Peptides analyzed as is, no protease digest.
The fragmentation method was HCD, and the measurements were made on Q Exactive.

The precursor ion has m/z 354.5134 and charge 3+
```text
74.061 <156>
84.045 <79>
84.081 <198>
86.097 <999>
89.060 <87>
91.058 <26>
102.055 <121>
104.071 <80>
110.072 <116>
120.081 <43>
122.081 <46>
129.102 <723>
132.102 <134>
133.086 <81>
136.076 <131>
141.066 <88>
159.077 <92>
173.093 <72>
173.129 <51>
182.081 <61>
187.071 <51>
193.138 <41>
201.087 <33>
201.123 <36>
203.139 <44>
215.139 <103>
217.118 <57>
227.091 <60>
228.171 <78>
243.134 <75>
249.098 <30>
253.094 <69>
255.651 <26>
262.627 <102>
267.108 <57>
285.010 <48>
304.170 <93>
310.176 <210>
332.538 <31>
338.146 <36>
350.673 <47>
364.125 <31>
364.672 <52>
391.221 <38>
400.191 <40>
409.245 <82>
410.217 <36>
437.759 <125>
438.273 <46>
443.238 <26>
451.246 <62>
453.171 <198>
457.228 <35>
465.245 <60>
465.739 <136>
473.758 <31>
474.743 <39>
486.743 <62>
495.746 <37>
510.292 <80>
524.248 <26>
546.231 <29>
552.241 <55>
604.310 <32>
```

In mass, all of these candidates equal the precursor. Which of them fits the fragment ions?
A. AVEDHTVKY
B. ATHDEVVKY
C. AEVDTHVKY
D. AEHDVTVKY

D = AEHDVTVKY.

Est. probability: 0.99
Labelled peaks: 182.081: y1, 310.176: y2, 409.245: y3, 510.292: y4, 255.651: y4^2+, 495.746: y8^2+, 201.087: b2, 338.146: b3, 453.171: b4, 227.091: b4^2+, 552.241: b5, 486.743: y8-H2O^2+, 173.093: a2, 524.248: a5, 74.061: T immonium, 84.045: E-H2O immonium, 84.081: K-NH3 immonium, 102.055: E immonium, 110.072: H immonium, 136.076: Y immonium